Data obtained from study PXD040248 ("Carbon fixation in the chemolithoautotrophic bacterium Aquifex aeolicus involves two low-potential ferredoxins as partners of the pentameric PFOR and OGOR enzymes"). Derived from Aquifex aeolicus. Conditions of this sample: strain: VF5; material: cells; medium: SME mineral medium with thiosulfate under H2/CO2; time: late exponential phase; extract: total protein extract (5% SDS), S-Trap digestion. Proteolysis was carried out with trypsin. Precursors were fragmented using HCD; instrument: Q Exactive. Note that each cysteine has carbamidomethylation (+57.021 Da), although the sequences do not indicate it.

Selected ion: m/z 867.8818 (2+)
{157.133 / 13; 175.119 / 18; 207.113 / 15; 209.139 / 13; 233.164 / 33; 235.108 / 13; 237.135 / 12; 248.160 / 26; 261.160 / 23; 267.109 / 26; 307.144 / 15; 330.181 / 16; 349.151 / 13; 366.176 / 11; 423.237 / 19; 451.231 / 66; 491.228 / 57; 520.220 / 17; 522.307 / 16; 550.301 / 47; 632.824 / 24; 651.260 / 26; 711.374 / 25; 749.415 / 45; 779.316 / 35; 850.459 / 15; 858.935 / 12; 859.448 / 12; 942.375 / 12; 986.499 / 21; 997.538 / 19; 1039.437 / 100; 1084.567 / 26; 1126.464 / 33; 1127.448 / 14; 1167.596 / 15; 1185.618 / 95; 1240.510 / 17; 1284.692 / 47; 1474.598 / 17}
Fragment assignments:
mz,ion
307.144,y2 +CK
491.228,y4 +PS
651.260,y5 +C
779.316,y7 +GA
942.375,y8 +Y
1039.437,y9 +P
520.220,y9++
1126.464,y10 +S
1240.510,y11 +N
1474.598,y13 +SF
261.160,b2 +LF
330.181,b3-H2O
233.164,a2
349.151,int(SFN)
Proposed sequence: LFSFNSPYGACPSCK
ID confidence: 0.99
Modified residues: only the fixed ones
Calculated mass: 1733.7542 Da
Mass error: -2.9 ppm
Protein match: UvrABC system protein A (uvrA, O66911)
Location: 265-279
Neutral mass: 1733.749 Da
Order taken from the database: L1-F2, S3-F4, G9-A10, P12-S13, C14-K15
Likely interfering peptide: AIEHVTSFTPFGSITK (2+, m/z 867.96): y2 248.160, b4 451.231, b5 550.301, y7 749.415, b9 986.499, y9 997.538, y10 1084.567, y11 1185.618